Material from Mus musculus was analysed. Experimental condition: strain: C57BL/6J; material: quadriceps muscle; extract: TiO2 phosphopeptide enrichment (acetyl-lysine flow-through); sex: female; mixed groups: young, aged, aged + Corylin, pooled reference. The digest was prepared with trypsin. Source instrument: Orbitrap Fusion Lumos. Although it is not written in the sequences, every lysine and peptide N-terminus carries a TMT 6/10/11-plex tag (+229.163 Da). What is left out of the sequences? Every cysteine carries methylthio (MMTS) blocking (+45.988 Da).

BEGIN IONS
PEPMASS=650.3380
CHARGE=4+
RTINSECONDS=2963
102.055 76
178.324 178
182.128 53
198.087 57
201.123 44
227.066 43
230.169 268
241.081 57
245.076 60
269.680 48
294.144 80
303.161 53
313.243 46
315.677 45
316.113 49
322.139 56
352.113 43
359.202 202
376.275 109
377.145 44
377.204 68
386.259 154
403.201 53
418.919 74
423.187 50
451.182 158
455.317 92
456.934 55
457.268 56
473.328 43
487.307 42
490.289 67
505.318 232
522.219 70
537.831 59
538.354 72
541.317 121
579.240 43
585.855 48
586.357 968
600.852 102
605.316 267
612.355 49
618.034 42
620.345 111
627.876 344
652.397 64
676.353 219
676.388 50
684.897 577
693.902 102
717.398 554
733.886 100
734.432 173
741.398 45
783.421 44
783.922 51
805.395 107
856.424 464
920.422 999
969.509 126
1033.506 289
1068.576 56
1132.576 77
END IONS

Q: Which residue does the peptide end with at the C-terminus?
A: The residue is lysine (K).

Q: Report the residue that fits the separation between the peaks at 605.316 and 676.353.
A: Peak-to-peak difference 71.037; matches alanine (A), residue mass 71.037.

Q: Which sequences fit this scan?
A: M(+15.99)LDAEDIVNT(+79.97)PKPDEK
Conf.: 99%

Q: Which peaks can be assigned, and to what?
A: 102.055 imm. E, 227.066 int(ED-H2O), 230.169 intact tag, 245.076 int(ED), 316.113 int(DAE), 359.202 y4++, 376.275 y1, 377.204 b1, 455.317 int(PK), 487.307 y2-H2O, 490.289 b2, 505.318 y2, 537.831 y5++, 541.317 b3-CH4SO, 586.357 y6++, 605.316 b3, 612.355 b4-CH4SO, 620.345 y3, 627.876 y7-H3PO4++, 676.353 b4, 684.897 y8-H3PO4++, 717.398 y4, 733.886 y8++, 734.432 y9-H3PO4++, 741.398 b5-CH4SO, 783.421 y9++, 783.922 y9++ M+1, 805.395 b5, 856.424 b6-CH4SO, 920.422 b6, 969.509 b7-CH4SO, 1033.506 b7, 1068.576 b8-CH4SO, 1132.576 b8

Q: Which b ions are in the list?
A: b1, b2, b3, b4, b5, b6, b7 and b8.

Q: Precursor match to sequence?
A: From the calculated m/z, 650.3390, an error of -1.5 ppm follows.

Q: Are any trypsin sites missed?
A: No missed sites.

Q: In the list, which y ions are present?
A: y1, y2, y3, y4, y5, y6, y8 and y9.